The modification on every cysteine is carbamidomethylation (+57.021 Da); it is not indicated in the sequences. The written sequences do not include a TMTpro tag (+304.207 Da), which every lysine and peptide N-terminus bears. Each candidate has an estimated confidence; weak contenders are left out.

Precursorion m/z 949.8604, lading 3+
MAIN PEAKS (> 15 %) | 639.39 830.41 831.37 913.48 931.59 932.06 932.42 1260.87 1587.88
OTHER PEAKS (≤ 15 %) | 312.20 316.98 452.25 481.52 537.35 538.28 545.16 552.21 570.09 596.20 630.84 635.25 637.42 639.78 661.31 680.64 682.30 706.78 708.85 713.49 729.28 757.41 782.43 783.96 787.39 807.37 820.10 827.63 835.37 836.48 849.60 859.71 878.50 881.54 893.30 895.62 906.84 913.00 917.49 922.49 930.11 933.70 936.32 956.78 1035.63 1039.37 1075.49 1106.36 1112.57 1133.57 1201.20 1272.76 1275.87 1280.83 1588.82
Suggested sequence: ATLVCLISDFYPGAVEVAWK (strong)
Theoretical neutral mass: 2846.5538 Da
Precursor mass error: +2.0 ppm
Backbone bonds with an ion: 8 of 19
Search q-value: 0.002
Order taken from the database: A1-C5, S8-D9, F10-Y11, P12-A14, V17-A18, W19-K20
Annotated peaks:
y9^2: 630.84
y2: 637.42
b9^2: 639.39
y4: 807.37
b5-H2O: 831.37
b5: 849.60
b14^2: 906.84
b15^2: 956.78
y6: 1035.63
b7: 1075.49
b18^2: 1106.36
y9: 1260.87
b11: 1587.88
b11 M+1: 1588.82

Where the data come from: The biological material was derived from Macaca mulatta. Sample details: run type: fraction series; material: seminal fluid; mixed conditions: pre-THC, moderate THC, heavy THC and post-discontinuation samples plus pooled reference. The protein sample was treated with trypsin for digestion. Data were collected on Orbitrap Fusion. Low-resolution MS/MS; allow 0.5 m/z on fragment masses.